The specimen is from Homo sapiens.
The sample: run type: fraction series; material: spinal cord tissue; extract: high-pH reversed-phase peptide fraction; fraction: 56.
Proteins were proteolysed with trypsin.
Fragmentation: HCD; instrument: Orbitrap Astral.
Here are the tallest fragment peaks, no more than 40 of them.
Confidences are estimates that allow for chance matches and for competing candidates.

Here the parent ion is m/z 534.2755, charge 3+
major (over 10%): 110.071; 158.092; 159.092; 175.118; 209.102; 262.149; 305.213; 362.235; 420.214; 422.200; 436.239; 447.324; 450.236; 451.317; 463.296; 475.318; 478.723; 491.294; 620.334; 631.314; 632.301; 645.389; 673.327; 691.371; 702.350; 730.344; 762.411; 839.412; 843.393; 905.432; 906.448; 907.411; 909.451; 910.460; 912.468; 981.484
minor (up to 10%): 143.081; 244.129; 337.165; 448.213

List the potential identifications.
1) [TMTpro]-WEAAHAAEQQR (prob. 99%)

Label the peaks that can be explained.
175.118 [y1] | 631.314 [y5] | 702.350 [y6] | 839.412 [y7] | 420.214 [y7 2+] | 910.460 [y8] | 981.484 [y9] | 491.294 [b1] | 620.334 [b2] | 691.371 [b3] | 762.411 [b4] | 450.236 [b5 2+] | 158.092 [y1-NH3] | 463.296 [a1] | 143.081 [int AA] | 209.102 [int AH] | 110.071 [H immonium] | 159.092 [W immonium] | 305.213 [cleaved tag]

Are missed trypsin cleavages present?
Missed sites: 0.

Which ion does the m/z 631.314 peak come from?
You are looking at y5 at m/z 631.314, which corresponds to the last 5 residues (AEQQR), charge 1+.

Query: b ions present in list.
b1, b2, b3, b4 and b5.